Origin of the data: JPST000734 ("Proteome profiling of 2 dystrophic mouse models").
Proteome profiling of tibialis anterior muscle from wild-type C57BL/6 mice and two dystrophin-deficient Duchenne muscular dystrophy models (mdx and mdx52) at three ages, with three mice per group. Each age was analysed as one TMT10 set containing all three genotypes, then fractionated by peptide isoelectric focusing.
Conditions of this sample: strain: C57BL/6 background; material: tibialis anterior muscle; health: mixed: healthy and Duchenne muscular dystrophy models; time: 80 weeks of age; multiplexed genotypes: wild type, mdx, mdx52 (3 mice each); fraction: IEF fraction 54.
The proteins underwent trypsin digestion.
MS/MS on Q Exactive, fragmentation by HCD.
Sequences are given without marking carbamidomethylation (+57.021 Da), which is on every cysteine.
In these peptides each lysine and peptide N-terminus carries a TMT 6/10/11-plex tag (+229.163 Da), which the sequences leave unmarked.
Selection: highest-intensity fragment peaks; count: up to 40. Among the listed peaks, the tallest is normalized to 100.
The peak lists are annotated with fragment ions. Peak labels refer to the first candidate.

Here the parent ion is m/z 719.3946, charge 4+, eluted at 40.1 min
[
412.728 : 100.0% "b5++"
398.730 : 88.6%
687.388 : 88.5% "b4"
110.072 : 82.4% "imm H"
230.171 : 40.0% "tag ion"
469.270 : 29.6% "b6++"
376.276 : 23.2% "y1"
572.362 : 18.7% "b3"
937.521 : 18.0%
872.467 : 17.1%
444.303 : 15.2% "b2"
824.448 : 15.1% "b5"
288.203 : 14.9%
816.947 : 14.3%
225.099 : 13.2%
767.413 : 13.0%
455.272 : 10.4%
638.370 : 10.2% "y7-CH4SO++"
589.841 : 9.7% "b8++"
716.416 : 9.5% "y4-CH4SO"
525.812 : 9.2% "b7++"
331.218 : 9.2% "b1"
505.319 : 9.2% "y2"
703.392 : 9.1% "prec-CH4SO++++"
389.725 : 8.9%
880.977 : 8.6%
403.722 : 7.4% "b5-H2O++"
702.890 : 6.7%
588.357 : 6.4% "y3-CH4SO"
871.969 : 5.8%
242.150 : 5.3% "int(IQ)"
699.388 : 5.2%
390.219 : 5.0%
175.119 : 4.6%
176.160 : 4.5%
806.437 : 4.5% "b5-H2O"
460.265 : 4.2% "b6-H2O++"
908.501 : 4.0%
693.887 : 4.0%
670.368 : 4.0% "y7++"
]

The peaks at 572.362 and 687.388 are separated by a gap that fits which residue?
gap=115.026; residue=aspartate (D); residue mass=115.027

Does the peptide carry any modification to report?
Yes, it bears oxidation on M16.

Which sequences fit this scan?
1. TIQDHLLQVEESKDQM(+15.99)EK (prob. 99%)

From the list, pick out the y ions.
y1, y2 and y7.